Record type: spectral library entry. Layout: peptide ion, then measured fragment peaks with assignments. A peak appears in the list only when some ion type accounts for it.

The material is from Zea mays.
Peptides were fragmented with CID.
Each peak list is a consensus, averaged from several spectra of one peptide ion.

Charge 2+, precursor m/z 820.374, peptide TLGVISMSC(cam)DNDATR
1. (1156.423;100.0) (y10)
2. (371.219;78.0) (b4)
3. (938.348;64.3) (y8)
4. (713.301;49.5) (y13++)
5. (484.303;44.3) (b5)
6. (1269.501;41.1) (y11)
7. (272.154;40.8) (b3)
8. (851.320;36.0) (y7)
9. (571.337;32.0) (b6)
10. (1069.395;30.2) (y9)
11. (811.358;28.2) (parent-H2O++)
12. (691.295;22.6) (y6)
13. (466.296;21.8) (b5-H2O)
14. (684.365;21.3) (b7-H2O)
15. (789.405;19.9) (b8)
16. (702.371;19.7) (b7)
17. (635.259;18.5) (y11++)
18. (456.313;18.0) (a5)
19. (576.262;16.2) (y5)
20. (1425.595;14.3) (y13)
21. (1138.405;11.8) (y10-H2O)
22. (626.254;11.5) (y11-H2O++)
23. (347.198;8.2) (y3)
24. (543.341;7.1) (a6)
Probability correct: 99%